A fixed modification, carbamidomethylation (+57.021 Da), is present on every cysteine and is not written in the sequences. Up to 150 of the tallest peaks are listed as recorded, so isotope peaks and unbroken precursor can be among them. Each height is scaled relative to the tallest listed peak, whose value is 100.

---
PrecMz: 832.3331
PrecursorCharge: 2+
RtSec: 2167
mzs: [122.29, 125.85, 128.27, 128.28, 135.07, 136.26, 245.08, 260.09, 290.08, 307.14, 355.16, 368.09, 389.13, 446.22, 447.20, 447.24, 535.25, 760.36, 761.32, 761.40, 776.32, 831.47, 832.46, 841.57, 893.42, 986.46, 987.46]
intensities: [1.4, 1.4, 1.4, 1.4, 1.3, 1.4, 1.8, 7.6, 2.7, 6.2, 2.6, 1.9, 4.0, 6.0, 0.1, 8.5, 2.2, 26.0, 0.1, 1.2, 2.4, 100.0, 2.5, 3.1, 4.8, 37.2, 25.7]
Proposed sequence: SGDECEPEPQEVCK
Estimated confidence: 90%
Calculated mass: 1662.6502 Da
Matched intensity: 46%
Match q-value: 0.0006
Protein: ATP synthase subunit beta (ATPsynbetaL, Q8T4C4)
Location: 56-69
Precursor neutral mass: 1662.652 Da
Residues whose order the peaks leave open: S1-D3, C5-E6, P7-E8, P9-Q10, E11-V12, C13-K14
Explained peaks:
245.08: int. DE
260.09: b3
290.08: int. EC
307.14: y2
355.16: int. EPQ
389.13: b4
535.25: y4
760.36: y6
986.46: y8
987.46: y8 isotope

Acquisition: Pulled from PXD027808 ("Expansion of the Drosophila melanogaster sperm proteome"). The sample originates from Drosophila melanogaster. Experimental condition: strain: w1118; material: sperm from seminal vesicles; time: 7 days old; medium: cornmeal medium. Protease used: trypsin. Run on Q Exactive.